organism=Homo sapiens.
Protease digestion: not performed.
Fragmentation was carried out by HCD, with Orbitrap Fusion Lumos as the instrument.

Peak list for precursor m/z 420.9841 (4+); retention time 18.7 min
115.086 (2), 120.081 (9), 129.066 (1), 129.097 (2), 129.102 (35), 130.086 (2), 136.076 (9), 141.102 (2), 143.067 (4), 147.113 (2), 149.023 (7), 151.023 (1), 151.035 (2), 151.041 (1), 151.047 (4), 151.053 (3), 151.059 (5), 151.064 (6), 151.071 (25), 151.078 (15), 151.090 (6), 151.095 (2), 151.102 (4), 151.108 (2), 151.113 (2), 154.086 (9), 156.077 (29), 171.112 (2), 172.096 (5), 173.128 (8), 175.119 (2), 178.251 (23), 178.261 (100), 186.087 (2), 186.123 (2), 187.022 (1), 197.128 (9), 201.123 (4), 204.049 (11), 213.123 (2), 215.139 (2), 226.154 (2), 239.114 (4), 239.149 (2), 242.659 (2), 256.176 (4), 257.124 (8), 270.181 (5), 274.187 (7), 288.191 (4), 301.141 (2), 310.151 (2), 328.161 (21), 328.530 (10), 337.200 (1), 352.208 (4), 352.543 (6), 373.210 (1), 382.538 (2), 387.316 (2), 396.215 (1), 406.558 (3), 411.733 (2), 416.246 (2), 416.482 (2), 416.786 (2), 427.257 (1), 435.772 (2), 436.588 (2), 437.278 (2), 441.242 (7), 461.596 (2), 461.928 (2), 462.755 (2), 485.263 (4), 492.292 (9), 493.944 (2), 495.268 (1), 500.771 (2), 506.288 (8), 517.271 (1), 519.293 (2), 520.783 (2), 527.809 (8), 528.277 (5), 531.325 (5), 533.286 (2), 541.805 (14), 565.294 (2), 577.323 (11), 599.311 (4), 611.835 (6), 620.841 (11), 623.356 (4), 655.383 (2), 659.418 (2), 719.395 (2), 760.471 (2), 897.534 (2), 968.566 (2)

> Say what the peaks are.
m/z 156.077: y1
m/z 257.124: y2
m/z 129.066: y2(2+)
m/z 328.161: y3
m/z 441.242: y4
m/z 528.277: y5
m/z 599.311: y6
m/z 186.087: b2
m/z 506.288: b9(2+)
m/z 541.805: b10(2+)
m/z 577.323: b11(2+)
m/z 620.841: b12(2+)
m/z 239.114: y2-H2O
m/z 310.151: y3-H2O
m/z 611.835: b12-H2O(2+)
m/z 416.482: precursor-H2O(4+)
m/z 373.210: SIAT internal

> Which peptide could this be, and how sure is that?
GQNKRKGEIAASIATH
P(correct): 99%

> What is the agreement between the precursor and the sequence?
Taking 420.9840 as the calculated m/z, the error equals +0.3 ppm.

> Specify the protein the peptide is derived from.
Protein SCO1 homolog, mitochondrial (SCO1, O75880), residues 278 to 293.

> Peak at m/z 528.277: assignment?
Ion y5 is the peak at m/z 528.277: the last 5 residues (SIATH), charge 1+.